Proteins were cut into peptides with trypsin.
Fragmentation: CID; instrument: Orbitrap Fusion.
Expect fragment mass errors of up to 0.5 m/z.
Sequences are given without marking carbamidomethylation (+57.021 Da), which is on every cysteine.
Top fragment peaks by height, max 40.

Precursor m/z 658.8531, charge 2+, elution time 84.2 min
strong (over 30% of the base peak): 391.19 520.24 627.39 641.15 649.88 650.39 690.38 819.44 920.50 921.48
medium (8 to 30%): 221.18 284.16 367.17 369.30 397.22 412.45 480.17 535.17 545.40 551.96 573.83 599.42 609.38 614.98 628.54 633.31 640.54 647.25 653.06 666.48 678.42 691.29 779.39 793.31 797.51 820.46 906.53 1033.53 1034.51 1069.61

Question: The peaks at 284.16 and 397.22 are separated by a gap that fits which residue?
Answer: The gap is 113.06, which matches leucine or isoleucine (L/I), residue mass 113.08.

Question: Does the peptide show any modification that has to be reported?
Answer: No modifications to list.

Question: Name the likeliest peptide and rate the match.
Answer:
1. LGLLTEGLESER - 0.99

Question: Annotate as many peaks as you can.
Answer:
391.19 → y3
520.24 → y4
633.31 → y5
690.38 → y6
819.44 → y7
920.50 → y8
1033.53 → y9
573.83 → y10²⁺
284.16 → b3
397.22 → b4
627.39 → b6
797.51 → b8
609.38 → b6-H2O
666.48 → b7-H2O
779.39 → b8-H2O
369.30 → a4
599.42 → a6
649.88 → parent-H2O²⁺
628.54 → b6 13C
691.29 → y6 13C
820.46 → y7 13C
921.48 → y8 13C
1034.51 → y9 13C

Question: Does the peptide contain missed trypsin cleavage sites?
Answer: None.

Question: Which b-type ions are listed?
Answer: b3, b4, b6 and b8.